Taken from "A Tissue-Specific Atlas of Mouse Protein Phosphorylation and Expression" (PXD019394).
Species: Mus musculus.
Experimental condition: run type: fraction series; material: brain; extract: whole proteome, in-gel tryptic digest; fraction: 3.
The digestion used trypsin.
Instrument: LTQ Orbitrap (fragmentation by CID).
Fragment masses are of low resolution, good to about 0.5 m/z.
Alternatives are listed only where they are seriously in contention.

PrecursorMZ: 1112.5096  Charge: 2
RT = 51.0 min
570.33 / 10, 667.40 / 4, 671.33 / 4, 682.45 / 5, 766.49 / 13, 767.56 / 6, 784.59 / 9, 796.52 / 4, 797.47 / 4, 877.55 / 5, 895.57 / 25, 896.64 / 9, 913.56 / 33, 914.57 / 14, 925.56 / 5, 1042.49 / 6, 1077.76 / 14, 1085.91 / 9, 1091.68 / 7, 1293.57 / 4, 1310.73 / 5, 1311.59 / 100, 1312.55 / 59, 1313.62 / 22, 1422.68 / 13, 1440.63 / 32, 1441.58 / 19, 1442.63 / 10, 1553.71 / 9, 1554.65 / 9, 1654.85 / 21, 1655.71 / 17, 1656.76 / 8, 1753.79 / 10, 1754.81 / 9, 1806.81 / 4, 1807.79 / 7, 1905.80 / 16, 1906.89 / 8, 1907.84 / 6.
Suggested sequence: GGGEAVVTLEPC[Carbamidomethyl]EGADTYVN[Deamidated]GK 80%
Identified fragments: b7 (570.33), b8 (671.33), y6 (682.45), b9-H2O (766.49), b9-H2O M+1 (767.56), b9 (784.59), y16(2+) (877.55), b10-H2O (895.57), b10-H2O M+1 (896.64), b10 (913.56), b10 M+1 (914.57), y9 (925.56), y12-H2O (1293.57), y12 (1311.59), y12 M+1 (1312.55), y13-H2O (1422.68), y13 (1440.63), y13 M+1 (1441.58), y14 (1553.71), y14 M+1 (1554.65), y15 (1654.85), y15 M+1 (1655.71), y16 (1753.79), y16 M+1 (1754.81), b18 (1806.81), b19 (1905.80)